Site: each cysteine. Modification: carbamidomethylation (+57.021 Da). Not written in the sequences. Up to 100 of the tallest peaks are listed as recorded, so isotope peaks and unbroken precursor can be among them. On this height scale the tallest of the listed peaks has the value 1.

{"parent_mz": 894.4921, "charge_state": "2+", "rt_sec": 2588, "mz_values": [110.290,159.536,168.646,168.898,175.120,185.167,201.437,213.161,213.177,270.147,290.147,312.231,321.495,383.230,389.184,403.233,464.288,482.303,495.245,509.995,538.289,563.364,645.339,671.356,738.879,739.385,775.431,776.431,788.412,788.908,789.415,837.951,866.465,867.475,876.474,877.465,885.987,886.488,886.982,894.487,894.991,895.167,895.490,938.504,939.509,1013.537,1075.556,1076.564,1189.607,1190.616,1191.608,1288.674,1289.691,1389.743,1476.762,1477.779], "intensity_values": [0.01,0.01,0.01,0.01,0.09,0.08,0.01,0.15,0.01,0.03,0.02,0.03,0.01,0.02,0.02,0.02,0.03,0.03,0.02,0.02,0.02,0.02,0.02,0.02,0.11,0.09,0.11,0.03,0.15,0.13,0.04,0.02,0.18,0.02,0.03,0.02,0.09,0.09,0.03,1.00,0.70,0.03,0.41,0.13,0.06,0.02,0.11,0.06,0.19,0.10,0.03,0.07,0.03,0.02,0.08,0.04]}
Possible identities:
1. LVVSTVNHYSSVVIDR (0.99)
Mods: none | Calculated mass: 1786.9577 Da | Explained intensity: 87% | Bond coverage: 12 of 15 | Precursor neutral mass: 1786.970 Da
Matched peaks: 894.487 = precursor^2+; 894.991 = precursor^2+ iso1; 895.490 = precursor^2+ iso2; 1189.607 = y(10); 213.161 = b(2); 788.412 = y(14)^2+; 938.504 = y(8); 788.908 = y(14)^2+ iso1; 1075.556 = y(9); 738.879 = y(13)^2+; 775.431 = y(7); 1190.616 = y(10) iso1; 885.987 = precursor-NH3^2+; 739.385 = y(13)^2+ iso1; 886.488 = precursor-NH3^2+ iso1; 175.120 = y(1); 185.167 = a(2); 1476.762 = y(13); 1288.674 = y(11); 939.509 = y(8) iso1; 1076.564 = y(9) iso1; 789.415 = y(14)^2+ iso2; 886.982 = precursor-NH3^2+ iso2; 312.231 = b(3); 482.303 = b(5)-H2O; 776.431 = y(7) iso1; 1389.743 = y(12); 1013.537 = b(9); 538.289 = y(9)^2+; 837.951 = y(15)^2+; 403.233 = y(3); 290.147 = y(2)

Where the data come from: The sample material stems from Homo sapiens. The proteins had been digested by trypsin. Precursors were fragmented using HCD.